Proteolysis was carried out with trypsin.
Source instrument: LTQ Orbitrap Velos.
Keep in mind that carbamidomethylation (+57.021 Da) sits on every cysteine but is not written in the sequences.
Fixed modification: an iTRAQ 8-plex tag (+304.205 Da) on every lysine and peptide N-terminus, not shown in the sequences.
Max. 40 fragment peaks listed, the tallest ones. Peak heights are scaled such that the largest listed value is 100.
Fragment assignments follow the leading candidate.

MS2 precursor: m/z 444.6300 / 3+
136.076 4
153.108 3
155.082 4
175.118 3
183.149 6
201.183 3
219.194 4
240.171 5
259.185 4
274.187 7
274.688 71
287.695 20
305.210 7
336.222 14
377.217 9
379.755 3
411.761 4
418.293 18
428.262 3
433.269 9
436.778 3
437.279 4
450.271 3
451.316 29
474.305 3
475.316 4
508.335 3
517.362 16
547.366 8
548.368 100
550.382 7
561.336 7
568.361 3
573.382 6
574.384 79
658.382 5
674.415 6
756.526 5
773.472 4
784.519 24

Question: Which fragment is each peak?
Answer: 548.368 y2 | 574.384 b3 | 274.688 y2(2+) | 451.316 y1 | 784.519 b5 | 418.293 b1 | 517.362 b2 | 305.210 whole tag | 756.526 a5 | 155.082 int GP | 379.755 y4(2+)

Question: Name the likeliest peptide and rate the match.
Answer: IVGPLPK
Estimated probability: 0.98

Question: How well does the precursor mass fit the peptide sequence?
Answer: Referenced to the computed m/z of 444.6339, the error is -8.7 ppm.

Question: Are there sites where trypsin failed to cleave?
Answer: It has none.

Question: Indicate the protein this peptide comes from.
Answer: Ribosomal protein L14 (rpl14, F1DGP1), residues 102 to 108.

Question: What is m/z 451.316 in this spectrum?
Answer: That peak, m/z 451.316, is y1: the last residue (K), charge 1+.